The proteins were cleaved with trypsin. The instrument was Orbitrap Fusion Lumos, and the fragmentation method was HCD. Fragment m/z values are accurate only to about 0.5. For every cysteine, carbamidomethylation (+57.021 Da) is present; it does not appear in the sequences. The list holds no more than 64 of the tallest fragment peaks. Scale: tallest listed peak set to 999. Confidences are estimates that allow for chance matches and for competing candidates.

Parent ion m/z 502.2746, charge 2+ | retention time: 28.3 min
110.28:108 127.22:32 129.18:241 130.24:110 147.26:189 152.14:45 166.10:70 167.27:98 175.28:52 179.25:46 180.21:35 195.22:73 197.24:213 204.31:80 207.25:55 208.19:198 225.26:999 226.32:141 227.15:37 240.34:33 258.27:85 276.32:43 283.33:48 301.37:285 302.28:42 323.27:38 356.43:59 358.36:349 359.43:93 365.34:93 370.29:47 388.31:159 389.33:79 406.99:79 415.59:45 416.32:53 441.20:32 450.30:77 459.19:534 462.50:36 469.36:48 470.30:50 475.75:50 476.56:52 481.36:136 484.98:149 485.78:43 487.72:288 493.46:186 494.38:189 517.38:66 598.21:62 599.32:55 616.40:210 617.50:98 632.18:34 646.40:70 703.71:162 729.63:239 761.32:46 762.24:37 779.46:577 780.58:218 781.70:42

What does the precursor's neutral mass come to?
Computed: 1002.535 Da. Method: (m/z − 1.00728) × 2.

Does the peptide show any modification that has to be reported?
No modifications to list.

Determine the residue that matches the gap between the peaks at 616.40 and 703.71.
Taking the difference yields 87.31, in agreement with serine (S), residue mass 87.03.

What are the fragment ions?
147.26 is y1 +K, 204.31 is y2 +G, 301.37 is y3 +P, 388.31 is y4 +S, 517.38 is y5 +E, 258.27 is b2 +EK, 616.40 is b5 +TKE, 703.71 is b6 +S, 129.18 is y1-H2O, 283.33 is y3-H2O, 370.29 is y4-H2O, 240.34 is b2-H2O, 469.36 is b4-H2O, 493.46 is parent-H2O 2+, 617.50 is b5 isotope

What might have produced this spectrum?
EKTKESPGK
Match probability: 99%

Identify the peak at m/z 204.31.
Ion y2 is the peak at m/z 204.31: the last 2 residues (GK), charge 1+.

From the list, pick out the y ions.
y1, y2, y3, y4 and y5.